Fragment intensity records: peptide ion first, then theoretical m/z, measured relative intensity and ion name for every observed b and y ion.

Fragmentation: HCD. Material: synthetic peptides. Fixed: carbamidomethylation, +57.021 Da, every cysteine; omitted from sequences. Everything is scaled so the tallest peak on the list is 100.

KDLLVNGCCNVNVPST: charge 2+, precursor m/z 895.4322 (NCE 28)
1486.714 / 16 b13
1387.646 / 6 b12
1273.603 / 5 b11
1174.534 / 3 b10
900.461 / 3 b8
835.903 / 5 b15(2+)
743.861 / 14 b13(2+)
694.326 / 2 b12(2+)
683.409 / 5 b6
637.305 / 9 b11(2+)
587.771 / 3 b10(2+)
569.366 / 12 b5
470.297 / 6 b4
403.219 / 4 y4
357.213 / 2 b3
304.150 / 100 y3
244.129 / 2 b2
207.098 / 6 y2
120.066 / 2 y1

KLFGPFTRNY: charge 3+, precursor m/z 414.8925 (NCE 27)
854.416 / 2 y7
797.394 / 1 y6
700.341 / 53 y5
690.397 / 5 b6
553.273 / 100 y4
543.329 / 24 b5
531.298 / 10 b9(2+)
474.277 / 3 b8(2+)
452.225 / 14 y3
446.276 / 91 b4
399.201 / 9 y6(2+)
389.255 / 4 b3
296.124 / 3 y2
277.140 / 2 y4(2+)
272.168 / 1 b5(2+)
242.186 / 4 b2
182.081 / 10 y1

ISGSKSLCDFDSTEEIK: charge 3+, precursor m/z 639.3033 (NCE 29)
1656.706 / 1 b15
1443.631 / 10 y12
1356.599 / 5 y11
1243.515 / 9 y10
1083.484 / 10 y9
968.457 / 11 y8
948.445 / 10 b9
901.909 / 100 y16(2+)
858.393 / 39 y15(2+)
833.419 / 2 b8
829.883 / 5 y14(2+)
821.389 / 28 y7
786.367 / 6 y13(2+)
706.362 / 21 y6
673.388 / 3 b7
622.261 / 2 y10(2+)
619.330 / 6 y5
605.774 / 1 b11(2+)
560.304 / 5 b6
518.282 / 4 y4
474.726 / 4 b9(2+)
473.272 / 2 b5
417.213 / 1 b8(2+)
389.239 / 3 y3
260.197 / 9 y2
201.123 / 20 b2
147.113 / 9 y1

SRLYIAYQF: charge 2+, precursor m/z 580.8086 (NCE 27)
995.531 / 35 b8
867.472 / 71 b7
704.409 / 100 b6
633.372 / 28 b5
520.288 / 5 b4
457.208 / 3 y3
434.240 / 6 b7(2+)
352.708 / 7 b6(2+)
294.145 / 18 y2
166.086 / 38 y1

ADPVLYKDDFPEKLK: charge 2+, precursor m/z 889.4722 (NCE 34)
1494.820 / 4 y12
1395.752 / 44 y11
1282.668 / 67 y10
1119.604 / 53 y9
1017.489 / 11 b9
991.509 / 51 y8
876.483 / 26 y7
796.440 / 40 y13(2+)
787.435 / 3 b7
761.456 / 66 y6
747.914 / 5 y12(2+)
698.380 / 24 y11(2+)
659.340 / 9 b6
641.838 / 12 y10(2+)
614.387 / 89 y5
560.306 / 5 y9(2+)
517.334 / 5 y4
496.277 / 44 b5
388.292 / 34 y3
383.193 / 55 b4
284.124 / 100 b3
260.197 / 36 y2
187.071 / 9 b2
147.113 / 31 y1

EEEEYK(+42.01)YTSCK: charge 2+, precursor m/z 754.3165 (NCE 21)
1249.541 / 25 y9
1120.498 / 25 y8
1114.458 / 5 b8
1013.410 / 7 b7
991.455 / 58 y7
850.346 / 12 b6
828.392 / 66 y6
689.795 / 4 y10(2+)
680.241 / 8 b5
658.286 / 100 y5
625.274 / 20 y9(2+)
560.753 / 7 y8(2+)
517.178 / 11 b4
496.231 / 15 y7(2+)
495.223 / 61 y4
414.700 / 1 y6(2+)
394.175 / 42 y3
388.135 / 10 b3
307.143 / 14 y2
259.092 / 35 b2
147.113 / 8 y1

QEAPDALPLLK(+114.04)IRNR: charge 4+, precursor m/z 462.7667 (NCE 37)
913.569 / 1 y6
800.485 / 1 y5
654.417 / 1 y10(2+)
618.899 / 1 y9(2+)
612.262 / 14 b6
562.357 / 100 y8(2+)
558.347 / 1 y4
541.225 / 6 b5
513.830 / 24 y7(2+)
457.288 / 18 y6(2+)
400.746 / 3 y5(2+)
375.240 / 5 y8(3+)
329.146 / 11 b3
289.162 / 3 y2
258.108 / 5 b2
175.119 / 6 y1

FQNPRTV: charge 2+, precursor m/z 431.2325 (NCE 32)
714.389 / 22 y6
586.331 / 100 y5
472.288 / 56 y4
390.177 / 2 b3
375.235 / 4 y3
276.134 / 22 b2
236.648 / 2 y4(2+)
219.134 / 2 y2
118.086 / 3 y1

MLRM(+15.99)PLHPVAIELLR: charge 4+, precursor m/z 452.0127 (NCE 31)
910.572 / 2 y8
895.464 / 22 b7
759.420 / 6 b13(2+)
758.405 / 12 b6
714.451 / 5 y6
702.878 / 10 b12(2+)
643.414 / 5 y5
638.357 / 17 b11(2+)
629.388 / 3 y11(2+)
581.815 / 100 b10(2+)
546.296 / 47 b9(2+)
530.330 / 55 y4
496.762 / 11 b8(2+)
448.236 / 44 b7(2+)
401.287 / 65 y3
288.203 / 36 y2
201.147 / 4 y3(2+)
175.119 / 33 y1
144.605 / 1 y2(2+)

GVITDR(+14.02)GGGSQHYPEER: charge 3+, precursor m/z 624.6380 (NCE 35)
1216.534 / 2 y11
1179.587 / 3 b12
1042.528 / 47 b11
914.469 / 11 b10
858.408 / 32 y15(2+)
849.398 / 3 b16(2+)
830.379 / 18 y6
827.437 / 4 b9
801.866 / 24 y14(2+)
751.343 / 3 y13(2+)
693.829 / 6 y12(2+)
693.320 / 48 y5
671.829 / 5 b13(2+)
608.771 / 2 y11(2+)
590.297 / 16 b12(2+)
530.257 / 100 y4
433.204 / 3 y3
415.693 / 7 y6(2+)
304.162 / 34 y2
270.181 / 3 b3
265.632 / 2 y4(2+)
175.119 / 18 y1
157.097 / 7 b2

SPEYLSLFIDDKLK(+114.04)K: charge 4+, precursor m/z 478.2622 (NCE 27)
1120.636 / 1 y8
973.568 / 5 y7
860.484 / 19 y6
790.398 / 3 b7
745.457 / 5 y5
677.314 / 14 b6
660.880 / 20 y10(2+)
630.430 / 4 y4
617.364 / 22 y9(2+)
608.336 / 1 y14(3+)
590.282 / 14 b5
560.822 / 100 y8(2+)
502.335 / 6 y3
487.287 / 51 y7(2+)
477.198 / 20 b4
430.745 / 23 y6(2+)
411.912 / 2 y9(3+)
389.251 / 4 y2
374.217 / 8 y8(3+)
373.232 / 10 y5(2+)
325.194 / 2 y7(3+)
315.719 / 1 y4(2+)
314.135 / 11 b3
185.092 / 3 b2
147.113 / 3 y1

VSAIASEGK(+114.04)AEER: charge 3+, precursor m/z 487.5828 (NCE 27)
1203.596 / 2 y10
1090.512 / 54 y9
1019.475 / 57 y8
932.443 / 26 y7
803.401 / 59 y6
746.379 / 14 y5
681.336 / 92 y12(2+)
637.820 / 73 y11(2+)
602.302 / 51 y10(2+)
545.760 / 100 y9(2+)
510.241 / 49 y8(2+)
504.241 / 57 y4
479.254 / 2 b9(2+)
466.725 / 10 y7(2+)
442.266 / 2 b5
433.204 / 21 y3
402.204 / 13 y6(2+)
373.693 / 7 y5(2+)
371.229 / 4 b4
304.162 / 14 y2
258.145 / 9 b3
187.108 / 43 b2
175.119 / 14 y1